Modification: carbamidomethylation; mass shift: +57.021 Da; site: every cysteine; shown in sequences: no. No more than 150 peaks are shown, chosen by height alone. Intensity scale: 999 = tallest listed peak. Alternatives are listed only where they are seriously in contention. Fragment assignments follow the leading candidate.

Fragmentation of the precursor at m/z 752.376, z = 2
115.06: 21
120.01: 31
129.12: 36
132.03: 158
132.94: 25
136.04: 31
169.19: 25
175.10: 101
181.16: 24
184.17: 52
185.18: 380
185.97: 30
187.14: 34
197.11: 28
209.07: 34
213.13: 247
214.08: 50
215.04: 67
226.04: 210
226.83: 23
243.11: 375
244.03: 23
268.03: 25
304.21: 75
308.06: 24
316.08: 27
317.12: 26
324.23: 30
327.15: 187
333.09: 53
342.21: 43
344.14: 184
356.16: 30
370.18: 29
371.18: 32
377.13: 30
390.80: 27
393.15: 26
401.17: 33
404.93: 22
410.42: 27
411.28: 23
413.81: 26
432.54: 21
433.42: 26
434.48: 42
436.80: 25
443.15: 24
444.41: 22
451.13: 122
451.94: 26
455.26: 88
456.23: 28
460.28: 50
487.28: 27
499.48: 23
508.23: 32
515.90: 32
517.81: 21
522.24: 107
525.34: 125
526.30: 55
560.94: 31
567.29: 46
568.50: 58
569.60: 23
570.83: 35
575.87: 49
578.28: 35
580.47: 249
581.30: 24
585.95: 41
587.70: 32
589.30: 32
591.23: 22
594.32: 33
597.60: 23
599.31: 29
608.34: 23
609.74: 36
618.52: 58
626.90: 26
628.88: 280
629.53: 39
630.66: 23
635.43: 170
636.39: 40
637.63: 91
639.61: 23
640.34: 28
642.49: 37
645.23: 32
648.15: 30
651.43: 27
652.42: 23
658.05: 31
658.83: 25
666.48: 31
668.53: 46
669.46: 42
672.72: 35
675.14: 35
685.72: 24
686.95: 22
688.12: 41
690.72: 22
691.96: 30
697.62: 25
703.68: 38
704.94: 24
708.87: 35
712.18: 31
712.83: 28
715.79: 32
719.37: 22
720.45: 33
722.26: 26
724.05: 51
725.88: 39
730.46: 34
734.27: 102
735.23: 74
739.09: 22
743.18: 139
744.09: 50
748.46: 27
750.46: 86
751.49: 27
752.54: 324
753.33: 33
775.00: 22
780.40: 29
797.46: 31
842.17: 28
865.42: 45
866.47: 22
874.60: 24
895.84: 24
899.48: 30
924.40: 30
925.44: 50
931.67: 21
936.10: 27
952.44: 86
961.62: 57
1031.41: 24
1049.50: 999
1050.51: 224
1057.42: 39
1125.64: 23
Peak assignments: 120.01 -> F immonium, 175.10 -> y1, 185.18 -> a2, 213.13 -> b2, 304.21 -> y2, 327.15 -> b3, 451.13 -> y3, 451.94 -> y3 isotope, 455.26 -> b4, 456.23 -> b4 isotope, 522.24 -> y4, 525.34 -> y9²⁺, 580.47 -> y10-H2O²⁺, 635.43 -> y5, 636.39 -> y5 isotope, 743.18 -> precursor-H2O²⁺, 865.42 -> y7, 866.47 -> y7 isotope, 952.44 -> y8, 1049.50 -> y9, 1050.51 -> y9 isotope
Match: IVNQPSDDLAFER
Confidence: very high, 99%
Chemical formula: C65H102N18O23
Share of listed intensity explained: 38%
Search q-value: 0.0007
Precursor neutral mass: 1502.737 Da
Stretches of unproven order: I1-V2

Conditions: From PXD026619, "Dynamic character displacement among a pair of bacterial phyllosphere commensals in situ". Species in the dataset: Rhizobium sp. Leaf68 and Sphingomonas sp. Leaf257. The proteins underwent trypsin digestion. Measured on Orbitrap Fusion (HCD). Fragments were measured at unit resolution, so match them within 0.5 m/z.